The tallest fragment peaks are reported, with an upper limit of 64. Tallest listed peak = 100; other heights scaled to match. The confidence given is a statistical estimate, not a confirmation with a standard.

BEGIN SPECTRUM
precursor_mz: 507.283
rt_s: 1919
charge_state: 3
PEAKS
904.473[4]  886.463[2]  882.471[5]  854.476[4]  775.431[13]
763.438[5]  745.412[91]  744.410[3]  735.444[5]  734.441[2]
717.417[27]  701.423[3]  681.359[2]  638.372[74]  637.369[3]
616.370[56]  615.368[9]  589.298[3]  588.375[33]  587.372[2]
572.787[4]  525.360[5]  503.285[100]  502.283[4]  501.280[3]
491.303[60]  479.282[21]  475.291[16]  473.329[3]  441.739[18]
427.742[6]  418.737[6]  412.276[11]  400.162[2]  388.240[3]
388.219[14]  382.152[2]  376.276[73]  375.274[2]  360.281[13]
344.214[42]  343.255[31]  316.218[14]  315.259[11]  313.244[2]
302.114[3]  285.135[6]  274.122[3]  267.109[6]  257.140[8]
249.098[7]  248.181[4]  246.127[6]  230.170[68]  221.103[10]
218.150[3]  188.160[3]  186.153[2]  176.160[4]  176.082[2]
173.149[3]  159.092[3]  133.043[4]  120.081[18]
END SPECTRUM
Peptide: [+229.1629]-LC[+57.0215]IEHFDK[+229.1629]
Assignment confidence: secure, 99%
Modified residues: a TMT 6/10/11-plex tag on the N-terminus, carbamidomethylation on C2 and a TMT 6/10/11-plex tag on K8; Formula: C63[13C]8H112N14[15N]2O18S; Calculated mass: 1518.8270 Da; Matched intensity: 79%; Cleavages seen: 7 of 7; Protein: Solute carrier family 39 member 10 (Slc39a10, D4A517); Organism: Rattus norvegicus; Order not shown by the fragments: none
Labelled peaks:
* 503.29 = b2
* 745.41 = b4
* 638.37 = y3
* 376.28 = y1
* 230.17 = cleaved tag
* 491.30 = y2
* 616.37 = b3
* 588.38 = a3
* 343.26 = b1
* 717.42 = a4
* 441.74 = b5(2+)
* 120.08 = immonium F
* 475.29 = a2
* 388.22 = y4(2+)
* 775.43 = y4
* 315.26 = a1
* 257.14 = HF-CO internal
* 249.10 = EH-H2O internal
* 267.11 = EH internal
* 246.13 = C[+57.0215]I-CO internal
* 285.14 = HF internal
* 882.47 = b5
* 904.47 = y5
* 854.48 = a5
* 133.04 = immonium C(cam)
* 572.79 = b7(2+)
* 501.28 = parent-H2O(3+)
* 274.12 = C[+57.0215]I internal
* 589.30 = y7(2+)
* 886.46 = y5-H2O
* 400.16 = HFD internal

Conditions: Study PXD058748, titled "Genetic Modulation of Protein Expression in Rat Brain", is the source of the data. In terms of species, the sample is from Rattus norvegicus. Conditions of this sample: material: whole brain. Protease for the digest: trypsin. Fragmentation: HCD; instrument: Orbitrap Fusion.